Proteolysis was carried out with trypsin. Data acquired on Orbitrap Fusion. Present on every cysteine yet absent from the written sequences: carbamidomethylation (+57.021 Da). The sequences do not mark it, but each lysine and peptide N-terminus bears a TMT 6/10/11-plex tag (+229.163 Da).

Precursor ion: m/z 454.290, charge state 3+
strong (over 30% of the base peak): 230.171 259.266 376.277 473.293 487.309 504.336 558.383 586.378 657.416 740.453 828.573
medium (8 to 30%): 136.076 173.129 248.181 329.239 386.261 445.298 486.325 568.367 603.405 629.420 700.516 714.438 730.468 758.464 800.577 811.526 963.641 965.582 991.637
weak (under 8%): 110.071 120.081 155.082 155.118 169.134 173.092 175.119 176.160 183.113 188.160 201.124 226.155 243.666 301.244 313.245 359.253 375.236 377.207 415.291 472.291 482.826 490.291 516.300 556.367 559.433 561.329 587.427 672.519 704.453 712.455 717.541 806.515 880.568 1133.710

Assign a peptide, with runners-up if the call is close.
VGSLATVQK
How sure: 0.99

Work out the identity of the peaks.
AT-H2O internal 155.08, AT internal 173.09, SL-CO internal 173.13, SL-H2O internal 183.11, SL internal 201.12, tag ion 230.17, a1 301.24, b1 329.24, y1-NH3 359.25, y1 376.28, b2 386.26, a3 445.30, b3 473.29, y2-H2O 486.33, y2-NH3 487.31, y2 504.34, a4 558.38, b4-H2O 568.37, b4 586.38, y3 603.41, a5 629.42, b5 657.42, y4 704.45, a6 730.47, b6-H2O 740.45, b6 758.46